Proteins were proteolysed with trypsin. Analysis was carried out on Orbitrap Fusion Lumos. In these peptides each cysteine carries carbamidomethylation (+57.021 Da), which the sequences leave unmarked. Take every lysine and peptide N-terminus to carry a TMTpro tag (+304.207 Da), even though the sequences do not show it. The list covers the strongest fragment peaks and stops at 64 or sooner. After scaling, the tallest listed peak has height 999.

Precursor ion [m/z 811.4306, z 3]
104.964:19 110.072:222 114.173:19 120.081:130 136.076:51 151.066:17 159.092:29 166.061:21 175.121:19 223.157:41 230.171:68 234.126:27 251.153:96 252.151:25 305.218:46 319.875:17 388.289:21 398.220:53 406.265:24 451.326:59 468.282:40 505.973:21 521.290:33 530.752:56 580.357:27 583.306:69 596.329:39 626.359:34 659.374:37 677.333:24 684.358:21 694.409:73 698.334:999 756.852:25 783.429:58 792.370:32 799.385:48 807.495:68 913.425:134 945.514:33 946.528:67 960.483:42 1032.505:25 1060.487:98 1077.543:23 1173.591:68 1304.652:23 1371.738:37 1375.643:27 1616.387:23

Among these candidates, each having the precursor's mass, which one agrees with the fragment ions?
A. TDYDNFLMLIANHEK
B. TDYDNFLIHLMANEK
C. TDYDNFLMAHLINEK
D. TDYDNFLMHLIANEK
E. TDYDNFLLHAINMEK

TDYDNFLMAHLINEK, choice C.

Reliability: very strong
Assignments: Imm-H at 110.072, Imm-F at 120.081, Imm-Y at 136.076, intact tag at 305.218, b1 at 406.265, y1 at 451.326, b2 at 521.290, y2 at 580.357, b3 at 684.358, y3 at 694.409, b10++ at 756.852, b4 at 799.385, y4 at 807.495, b5 at 913.425, a6 at 1032.505, b6 at 1060.487, b7 at 1173.591, b9 at 1375.643